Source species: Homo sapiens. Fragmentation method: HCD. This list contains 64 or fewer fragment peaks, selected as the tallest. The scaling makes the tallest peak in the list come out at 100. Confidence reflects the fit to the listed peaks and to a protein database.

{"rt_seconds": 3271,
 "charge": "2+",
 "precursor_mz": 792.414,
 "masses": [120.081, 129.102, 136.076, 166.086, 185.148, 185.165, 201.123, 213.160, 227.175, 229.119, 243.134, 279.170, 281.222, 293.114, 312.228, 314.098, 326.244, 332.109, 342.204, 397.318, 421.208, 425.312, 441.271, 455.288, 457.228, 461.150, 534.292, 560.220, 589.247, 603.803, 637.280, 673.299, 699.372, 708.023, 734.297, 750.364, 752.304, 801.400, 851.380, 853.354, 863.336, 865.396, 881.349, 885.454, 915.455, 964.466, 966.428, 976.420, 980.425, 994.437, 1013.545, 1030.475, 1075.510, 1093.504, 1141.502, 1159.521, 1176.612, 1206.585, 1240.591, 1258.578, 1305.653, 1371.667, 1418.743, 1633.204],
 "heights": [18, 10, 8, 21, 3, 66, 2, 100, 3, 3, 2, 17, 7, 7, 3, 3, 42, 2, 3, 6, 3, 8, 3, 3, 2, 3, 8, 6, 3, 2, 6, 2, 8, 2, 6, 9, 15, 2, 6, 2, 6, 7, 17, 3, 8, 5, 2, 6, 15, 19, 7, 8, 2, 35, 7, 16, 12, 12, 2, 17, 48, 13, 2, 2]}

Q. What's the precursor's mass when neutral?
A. Mass (neutral) 1582.813 Da, computed as (m/z − 1.00728) × 2.

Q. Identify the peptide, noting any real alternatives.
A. VLLVEDSEKYEIF, probability 0.99

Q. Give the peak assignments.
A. y1 (166.086) | y2 (279.170) | y5 (699.372) | y7 (915.455) | y8 (1030.475) | y9 (1159.521) | y10 (1258.578) | y11 (1371.667) | b2 (213.160) | b3 (326.244) | b4 (425.312) | b8 (885.454) | b9 (1013.545) | b10 (1176.612) | b11 (1305.653) | b12 (1418.743) | y9-18 (1141.502) | a2 (185.165) | a4 (397.318) | VE-28 internal (201.123) | LL internal (227.175) | VE internal (229.119) | EI internal (243.134) | YE internal (293.114) | EDS-18 internal (314.098) | EDS internal (332.109) | LVE internal (342.204) | EKY internal (421.208) | LLVE internal (455.288) | LVED internal (457.228) | EDSE internal (461.150) | KYEI internal (534.292) | immonium F (120.081) | immonium Y (136.076)

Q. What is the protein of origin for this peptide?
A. Cilia- and flagella-associated protein 300 (CFAP300, Q9BRQ4), residues 146 to 158.